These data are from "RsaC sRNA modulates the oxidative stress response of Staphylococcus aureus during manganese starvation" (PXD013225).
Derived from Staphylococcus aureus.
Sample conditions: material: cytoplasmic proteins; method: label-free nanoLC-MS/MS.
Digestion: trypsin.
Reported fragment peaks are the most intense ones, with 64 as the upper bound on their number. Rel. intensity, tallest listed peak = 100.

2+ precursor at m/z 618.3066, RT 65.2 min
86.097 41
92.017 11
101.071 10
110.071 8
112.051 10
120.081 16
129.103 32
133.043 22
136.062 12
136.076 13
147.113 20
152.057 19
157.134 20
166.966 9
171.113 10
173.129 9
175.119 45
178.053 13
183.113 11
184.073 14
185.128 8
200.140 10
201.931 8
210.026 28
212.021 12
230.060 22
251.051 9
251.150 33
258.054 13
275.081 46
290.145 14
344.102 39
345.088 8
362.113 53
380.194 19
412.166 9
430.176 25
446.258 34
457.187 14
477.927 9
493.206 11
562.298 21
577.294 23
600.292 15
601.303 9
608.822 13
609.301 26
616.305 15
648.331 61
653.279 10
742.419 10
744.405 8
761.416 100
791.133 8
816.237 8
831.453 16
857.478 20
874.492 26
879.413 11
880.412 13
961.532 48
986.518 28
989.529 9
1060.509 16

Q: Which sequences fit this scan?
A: C(cam)NSILATETAR, confident, 99%

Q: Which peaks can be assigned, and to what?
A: 86.097 -> Imm-L/I; 133.043 -> a1; 157.134 -> internal-LA-CO; 175.119 -> y1; 185.128 -> internal-LA; 258.054 -> b2-NH3; 275.081 -> b2; 344.102 -> b3-H2O; 345.088 -> b3-NH3; 362.113 -> b3; 457.187 -> b4-H2O; 577.294 -> y5; 609.301 -> precursor-H2O++; 648.331 -> y6; 761.416 -> y7; 857.478 -> y8-NH3; 874.492 -> y8; 961.532 -> y9